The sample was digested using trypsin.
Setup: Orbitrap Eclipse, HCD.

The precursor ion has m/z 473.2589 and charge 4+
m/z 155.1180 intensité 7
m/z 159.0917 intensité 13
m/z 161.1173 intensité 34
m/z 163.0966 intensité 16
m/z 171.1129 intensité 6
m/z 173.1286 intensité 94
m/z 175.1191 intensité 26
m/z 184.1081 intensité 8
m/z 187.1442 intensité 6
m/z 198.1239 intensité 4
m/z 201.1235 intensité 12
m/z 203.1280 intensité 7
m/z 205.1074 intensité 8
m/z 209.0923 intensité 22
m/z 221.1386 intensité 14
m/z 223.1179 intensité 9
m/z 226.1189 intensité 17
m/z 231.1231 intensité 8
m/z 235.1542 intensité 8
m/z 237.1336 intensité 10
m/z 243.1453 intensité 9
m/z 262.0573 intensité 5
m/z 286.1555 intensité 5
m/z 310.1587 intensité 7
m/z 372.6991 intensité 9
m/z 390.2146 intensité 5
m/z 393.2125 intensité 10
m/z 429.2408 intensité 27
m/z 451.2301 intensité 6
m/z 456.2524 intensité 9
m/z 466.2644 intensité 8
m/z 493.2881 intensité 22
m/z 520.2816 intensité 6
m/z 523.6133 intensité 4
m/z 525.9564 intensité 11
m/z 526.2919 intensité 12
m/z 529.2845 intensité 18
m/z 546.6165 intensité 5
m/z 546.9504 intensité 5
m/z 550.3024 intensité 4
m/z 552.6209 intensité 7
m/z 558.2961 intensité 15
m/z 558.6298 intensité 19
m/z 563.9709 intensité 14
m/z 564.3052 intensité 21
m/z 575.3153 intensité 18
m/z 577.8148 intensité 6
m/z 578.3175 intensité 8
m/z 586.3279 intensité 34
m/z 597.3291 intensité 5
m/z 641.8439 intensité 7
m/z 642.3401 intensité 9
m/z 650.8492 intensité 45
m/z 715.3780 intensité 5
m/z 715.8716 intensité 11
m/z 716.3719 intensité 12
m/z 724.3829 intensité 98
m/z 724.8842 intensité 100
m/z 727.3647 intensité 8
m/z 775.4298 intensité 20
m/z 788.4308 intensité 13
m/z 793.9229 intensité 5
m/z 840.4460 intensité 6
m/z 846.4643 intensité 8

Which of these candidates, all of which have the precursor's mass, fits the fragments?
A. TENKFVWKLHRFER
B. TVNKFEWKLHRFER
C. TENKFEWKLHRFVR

Candidate B: TVNKFEWKLHRFER. b and y ions matched in the spectrum: 9 for A, 13 for B and 1 for C.

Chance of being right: 99%
Fragment annotation:
- y1, 175.1191
- y3, 451.2301
- y3++, 226.1189
- y5++, 372.6991
- y6++, 429.2408
- y7++, 493.2881
- y8++, 586.3279
- y9++, 650.8492
- y10++, 724.3829
- y11++, 788.4308
- y11+++, 525.9564
- y12+++, 563.9709
- b2, 201.1235
- y5-NH3, 727.3647
- y6-NH3, 840.4460
- y8-NH3++, 577.8148
- y9-H2O++, 641.8439
- y10-H2O++, 715.3780
- y10-NH3++, 715.8716
- a2, 173.1286
- internal NK, 243.1453
- internal NKF, 390.2146
- imm. W, 159.0917
- y11+++ isotope, 526.2919
- y12+++ isotope, 564.3052
- y8-NH3++ isotope, 578.3175
- y9-H2O++ isotope, 642.3401
- y10-NH3++ isotope, 716.3719
- y10++ isotope, 724.8842